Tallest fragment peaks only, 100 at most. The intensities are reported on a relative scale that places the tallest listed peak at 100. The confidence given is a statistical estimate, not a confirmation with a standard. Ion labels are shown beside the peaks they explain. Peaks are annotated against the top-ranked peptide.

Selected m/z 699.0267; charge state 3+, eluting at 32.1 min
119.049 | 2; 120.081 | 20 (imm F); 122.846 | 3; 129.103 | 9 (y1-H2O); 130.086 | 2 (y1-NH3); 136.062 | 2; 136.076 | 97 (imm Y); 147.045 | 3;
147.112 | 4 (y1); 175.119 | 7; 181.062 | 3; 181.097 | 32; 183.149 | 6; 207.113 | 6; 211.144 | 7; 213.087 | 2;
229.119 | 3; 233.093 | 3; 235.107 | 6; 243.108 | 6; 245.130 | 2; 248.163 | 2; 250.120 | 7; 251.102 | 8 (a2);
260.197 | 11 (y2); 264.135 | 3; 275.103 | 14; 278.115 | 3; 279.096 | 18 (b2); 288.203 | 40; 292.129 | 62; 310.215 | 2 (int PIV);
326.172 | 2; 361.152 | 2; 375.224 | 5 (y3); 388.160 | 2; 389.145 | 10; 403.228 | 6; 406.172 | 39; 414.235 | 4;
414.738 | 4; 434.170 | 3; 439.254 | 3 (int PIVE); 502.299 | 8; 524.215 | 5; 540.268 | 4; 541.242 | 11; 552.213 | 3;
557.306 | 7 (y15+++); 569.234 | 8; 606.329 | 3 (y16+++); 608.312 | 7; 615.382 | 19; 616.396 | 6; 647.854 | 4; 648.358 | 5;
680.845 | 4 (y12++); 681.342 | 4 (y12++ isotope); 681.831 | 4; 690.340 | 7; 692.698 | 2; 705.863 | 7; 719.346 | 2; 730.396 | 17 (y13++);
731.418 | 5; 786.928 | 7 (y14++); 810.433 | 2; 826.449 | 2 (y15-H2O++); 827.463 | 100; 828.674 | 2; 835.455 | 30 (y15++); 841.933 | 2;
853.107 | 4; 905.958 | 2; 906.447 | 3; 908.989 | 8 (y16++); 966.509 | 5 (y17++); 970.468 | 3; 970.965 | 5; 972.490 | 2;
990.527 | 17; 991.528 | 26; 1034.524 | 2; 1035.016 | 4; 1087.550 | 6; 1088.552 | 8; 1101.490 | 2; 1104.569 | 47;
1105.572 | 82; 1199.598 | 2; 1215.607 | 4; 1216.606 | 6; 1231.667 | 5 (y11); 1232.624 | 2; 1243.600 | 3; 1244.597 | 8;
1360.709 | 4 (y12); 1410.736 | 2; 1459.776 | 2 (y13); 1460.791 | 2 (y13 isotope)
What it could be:
1. YDFPIVEGTEKEQAIDIK - near certain, 99%
Modifications: none; Molecular formula: C95H147N21O32; Precursor mass error: +2.9 ppm; Bond coverage: 10 of 17; From protein: Citrate synthase (Celly_2176, F0RF22); Protein positions: 14-31; Protein's organism: Cellulophaga lytica; Residues whose order the peaks leave open: G8-I15
Probably mixed in: YQNYPDIVDLR (2+), giving 175.119 [y1], 288.203 [y2], 292.129 [b2], 403.228 [y3], 406.172 [b3], 502.299 [y4], 569.234 [b4], 615.382 [y5], 827.463 [y7], 990.527 [y8], 1104.569 [y9], 1232.624 [y10]

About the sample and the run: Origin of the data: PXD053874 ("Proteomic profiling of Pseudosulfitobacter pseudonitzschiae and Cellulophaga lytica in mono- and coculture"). Organisms in this study: Cellulophaga lytica and Pseudosulfitobacter pseudonitzschiae. The sample: material: cells from agar colonies; medium: RMAR agar (1.2% agar). Digestion was done with trypsin. The fragmentation method was HCD, and the measurements were made on Orbitrap Exploris 480.